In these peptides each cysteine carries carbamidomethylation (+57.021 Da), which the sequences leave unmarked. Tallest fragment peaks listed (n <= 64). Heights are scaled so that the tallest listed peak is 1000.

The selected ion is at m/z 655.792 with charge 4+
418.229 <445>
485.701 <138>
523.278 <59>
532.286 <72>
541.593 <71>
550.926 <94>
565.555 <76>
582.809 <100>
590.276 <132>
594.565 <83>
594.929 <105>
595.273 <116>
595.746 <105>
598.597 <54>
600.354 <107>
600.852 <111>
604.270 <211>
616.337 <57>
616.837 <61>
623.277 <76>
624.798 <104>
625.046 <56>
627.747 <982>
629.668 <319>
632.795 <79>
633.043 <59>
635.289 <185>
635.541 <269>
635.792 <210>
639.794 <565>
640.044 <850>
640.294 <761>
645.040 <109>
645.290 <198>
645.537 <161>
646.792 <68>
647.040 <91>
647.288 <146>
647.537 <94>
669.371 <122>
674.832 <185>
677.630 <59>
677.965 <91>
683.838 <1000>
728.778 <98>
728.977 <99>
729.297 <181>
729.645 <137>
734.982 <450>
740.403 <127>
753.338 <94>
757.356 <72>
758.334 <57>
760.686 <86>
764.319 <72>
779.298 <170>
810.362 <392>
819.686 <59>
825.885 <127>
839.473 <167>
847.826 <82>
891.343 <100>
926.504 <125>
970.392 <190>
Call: (carb)-AVGRLEAVSHTSDM(ox)HCGYGDSPSK
Probability: 30%
Lower-ranked matches: none close
Precursor neutral mass: 2619.139 Da
Peak assignments: b13++ = 683.838 | y11++ = 627.747 | parent-CH4SO++++ isotope = 640.044 | parent-CH4SO++++ 2nd isotope = 640.294 | parent-CH4SO++++ = 639.794 | b20+++ = 734.982 | y4 = 418.229 | y8 = 810.362 | b16+++ = 604.270 | y9 = 970.392 | b13-H2O++ = 674.832 | y14++ = 779.298 | b8 = 839.473 | y9++ = 485.701 | y6 = 590.276 | b7 = 740.403 | b15++ = 825.885 | b9 = 926.504 | b6 = 669.371 | y11-CH4SO++ = 595.746 | b11++ = 582.809 | y16++ = 891.343 | y13++ = 728.778 | b15+++ = 550.926 | y7 = 753.338 | b18+++ isotope = 677.965 | y16+++ = 594.565 | y15++ = 847.826 | y15+++ = 565.555 | b17+++ = 623.277 | b10++ = 532.286 | b14++ = 757.356 | b10-H2O++ = 523.278 | b18+++ = 677.630

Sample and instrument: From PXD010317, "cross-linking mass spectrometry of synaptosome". Source species: Mus musculus. Sample conditions: run type: fraction series; strain: C57BL/6; material: hippocampus; extract: synaptosome fraction; treatment: DSSO cross-linking; fraction: SCX fraction 17. Digestion was done with trypsin. MS/MS on LTQ Orbitrap Elite, fragmentation by CID.